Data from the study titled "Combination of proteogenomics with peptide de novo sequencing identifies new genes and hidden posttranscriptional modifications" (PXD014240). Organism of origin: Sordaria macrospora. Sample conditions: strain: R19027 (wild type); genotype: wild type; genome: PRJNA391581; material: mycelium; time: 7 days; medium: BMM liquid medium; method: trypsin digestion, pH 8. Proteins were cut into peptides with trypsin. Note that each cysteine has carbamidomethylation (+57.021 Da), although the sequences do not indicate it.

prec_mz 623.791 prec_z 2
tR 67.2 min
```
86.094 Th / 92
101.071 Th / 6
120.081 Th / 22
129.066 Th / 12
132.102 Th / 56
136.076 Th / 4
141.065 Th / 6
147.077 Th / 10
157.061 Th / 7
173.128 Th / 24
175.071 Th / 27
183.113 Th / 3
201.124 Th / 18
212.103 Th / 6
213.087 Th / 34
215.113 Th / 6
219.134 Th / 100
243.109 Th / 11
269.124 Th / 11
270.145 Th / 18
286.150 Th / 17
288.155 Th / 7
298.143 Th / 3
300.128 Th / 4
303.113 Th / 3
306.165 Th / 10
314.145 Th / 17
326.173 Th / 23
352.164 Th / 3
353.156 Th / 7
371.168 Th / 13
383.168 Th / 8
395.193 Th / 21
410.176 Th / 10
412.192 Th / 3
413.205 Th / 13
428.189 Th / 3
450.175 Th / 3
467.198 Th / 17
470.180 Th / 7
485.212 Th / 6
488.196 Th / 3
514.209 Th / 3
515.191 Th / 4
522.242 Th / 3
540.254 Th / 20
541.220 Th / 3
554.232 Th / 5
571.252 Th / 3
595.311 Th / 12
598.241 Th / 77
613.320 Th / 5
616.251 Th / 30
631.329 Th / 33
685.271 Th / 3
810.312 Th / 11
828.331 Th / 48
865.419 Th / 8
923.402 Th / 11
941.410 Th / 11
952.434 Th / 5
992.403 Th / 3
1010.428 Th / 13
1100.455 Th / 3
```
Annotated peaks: {"132.102": "y(1)", "219.134": "y(2)", "306.165": "y(3)", "631.329": "y(6)", "129.066": "b(2)", "243.109": "b(4)", "314.145": "b(5)", "371.168": "b(6)", "428.189": "b(7)", "485.212": "b(8)", "616.251": "b(9)", "828.331": "b(11)", "941.410": "b(12)", "201.124": "y(2)-H2O", "288.155": "y(3)-H2O", "613.320": "y(6)-H2O", "353.156": "b(6)-H2O", "410.176": "b(7)-H2O", "467.198": "b(8)-H2O", "598.241": "b(9)-H2O", "923.402": "b(12)-H2O", "1010.428": "b(13)-H2O", "101.071": "a(2)", "215.113": "a(4)", "286.150": "a(5)", "147.077": "internal-SS-CO", "157.061": "internal-SS-H2O", "175.071": "internal-SS", "213.087": "internal-PD", "303.113": "internal-GGGM", "326.173": "internal-PDL", "413.205": "internal-PDLS"}
Proposed sequence: GAGGAGGGMPDLSSL - 0.99
Chemical formula: C50H83N15O20S; Calculated mass: 1245.5660 Da; Backbone bonds with an ion: 11 of 14; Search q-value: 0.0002; Source protein: SGTA homodimerisation domain-containing protein (SMACR_03770, A0A8S8ZHQ7); Residues: 283-297; Species: Sordaria macrospora